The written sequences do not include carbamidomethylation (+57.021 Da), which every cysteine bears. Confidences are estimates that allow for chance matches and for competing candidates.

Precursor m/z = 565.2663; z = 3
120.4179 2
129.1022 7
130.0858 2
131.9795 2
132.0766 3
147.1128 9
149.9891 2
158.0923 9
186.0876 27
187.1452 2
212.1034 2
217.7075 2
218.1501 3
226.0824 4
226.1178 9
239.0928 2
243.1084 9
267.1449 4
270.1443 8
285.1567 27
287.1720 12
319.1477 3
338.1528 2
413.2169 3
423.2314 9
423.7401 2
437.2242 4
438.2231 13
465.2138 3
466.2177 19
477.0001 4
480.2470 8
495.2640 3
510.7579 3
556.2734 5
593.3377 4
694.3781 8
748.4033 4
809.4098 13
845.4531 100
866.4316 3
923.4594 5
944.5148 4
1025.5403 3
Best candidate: NQVAM[Oxidation]NPNN[Deamidated]TIFDAK - fairly confident, 90%; alternatively NQVAM[Oxidation]NPN[Deamidated]NTIFDAK - doubtful, 5%
Modified residues: oxidation on M5 and deamidation on N9
Elemental formula: C71H112N20O26S
Share of listed intensity explained: 21%
Bonds covered: 10 of 14
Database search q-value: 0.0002
Interpreted peaks under the best match: y1-H2O (129.1022), y1-NH3 (130.0858), y1 (147.1128), y2 (218.1501), b2-NH3 (226.0824), b2 (243.1084), b4 (413.2169), y4 (480.2470), y9²⁺ (510.7579), y5 (593.3377), y6 (694.3781), y7 (809.4098), y8 (923.4594)

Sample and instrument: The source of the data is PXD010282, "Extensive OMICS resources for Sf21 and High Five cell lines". Species in the dataset: Spodoptera frugiperda and Trichoplusia ni. Experimental condition: strain: High Five; material: cells; extract: tryptic peptides, high pH reversed-phase prefractionated; method: MaxQuant Andromeda peak list, HCD FTMS. Digest: trypsin. These are deconvoluted peaks, so an ion of higher charge, the precursor included, can appear at its 1+ m/z.